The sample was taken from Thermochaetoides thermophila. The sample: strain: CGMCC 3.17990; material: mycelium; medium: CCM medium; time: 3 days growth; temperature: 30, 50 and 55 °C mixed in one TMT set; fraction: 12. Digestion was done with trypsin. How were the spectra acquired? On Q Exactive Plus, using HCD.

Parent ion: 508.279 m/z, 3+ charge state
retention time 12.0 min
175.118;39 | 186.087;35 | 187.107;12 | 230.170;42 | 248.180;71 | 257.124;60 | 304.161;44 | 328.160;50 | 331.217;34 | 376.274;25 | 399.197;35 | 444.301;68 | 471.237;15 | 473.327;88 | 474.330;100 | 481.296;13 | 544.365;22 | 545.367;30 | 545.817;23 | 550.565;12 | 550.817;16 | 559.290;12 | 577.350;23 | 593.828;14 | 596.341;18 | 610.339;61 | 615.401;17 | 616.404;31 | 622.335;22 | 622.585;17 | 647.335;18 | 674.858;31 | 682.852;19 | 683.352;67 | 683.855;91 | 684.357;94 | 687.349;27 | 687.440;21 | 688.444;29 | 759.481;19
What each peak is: 175.118 = y1, 304.161 = y2, 331.217 = b1, 481.296 = b4 2+, 545.817 = b5 2+, 610.339 = b6 2+, 674.858 = b7 2+, 230.170 = whole tag
Possible peptides:
#1 (+229.16)-TWSK(+229.16)EEER: 98%
Intensity explained: 20%
Backbone bonds with an ion: 5 of 7
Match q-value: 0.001
Protein match: Spermidine synthase-like protein (CTHT_0062570, G0SE62)
Protein positions: 262-269
Organism: Chaetomium thermophilum
Observed mass: 1521.815 Da
Residues the ladder does not order: W2-K4